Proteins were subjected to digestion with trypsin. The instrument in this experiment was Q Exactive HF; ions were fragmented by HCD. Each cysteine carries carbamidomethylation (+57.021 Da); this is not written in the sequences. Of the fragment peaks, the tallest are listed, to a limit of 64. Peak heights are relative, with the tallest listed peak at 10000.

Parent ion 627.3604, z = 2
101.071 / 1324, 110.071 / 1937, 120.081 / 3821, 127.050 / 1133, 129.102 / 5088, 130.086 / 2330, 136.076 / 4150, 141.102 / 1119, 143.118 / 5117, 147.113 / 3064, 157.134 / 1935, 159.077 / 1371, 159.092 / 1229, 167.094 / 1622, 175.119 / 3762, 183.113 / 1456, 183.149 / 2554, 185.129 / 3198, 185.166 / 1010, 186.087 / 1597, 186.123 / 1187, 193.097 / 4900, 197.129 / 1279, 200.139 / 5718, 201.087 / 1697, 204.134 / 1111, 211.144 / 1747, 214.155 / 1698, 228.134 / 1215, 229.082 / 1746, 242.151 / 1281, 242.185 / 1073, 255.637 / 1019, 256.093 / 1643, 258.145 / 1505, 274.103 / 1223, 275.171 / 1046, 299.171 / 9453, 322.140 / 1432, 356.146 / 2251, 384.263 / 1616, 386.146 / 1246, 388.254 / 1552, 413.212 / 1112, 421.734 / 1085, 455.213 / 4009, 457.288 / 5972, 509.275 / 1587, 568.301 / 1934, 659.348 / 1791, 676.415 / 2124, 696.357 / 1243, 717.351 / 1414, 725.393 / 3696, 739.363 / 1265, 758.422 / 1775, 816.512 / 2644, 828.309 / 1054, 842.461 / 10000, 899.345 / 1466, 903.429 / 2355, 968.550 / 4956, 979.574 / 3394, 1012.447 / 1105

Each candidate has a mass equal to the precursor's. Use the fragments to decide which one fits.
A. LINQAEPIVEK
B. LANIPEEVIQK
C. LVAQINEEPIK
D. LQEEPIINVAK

It's B: LANIPEEVIQK. Compare the matched b and y ions: 1 for A, 7 for B, 3 for C and 2 for D.

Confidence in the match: very strong
Fragment ions: y(1) 147.11; y(2) 275.17; y(3) 388.25; y(7) 842.46; y(7)²⁺ 421.73; b(2) 185.13; b(3) 299.17; y(1)-H2O 129.10; y(1)-NH3 130.09; y(2)-NH3 258.15; a(2) 157.13; internal PEE 356.15; internal PEEV 455.21; internal PEEVI 568.30; internal PEEVIQ 696.36; Imm-Q 101.07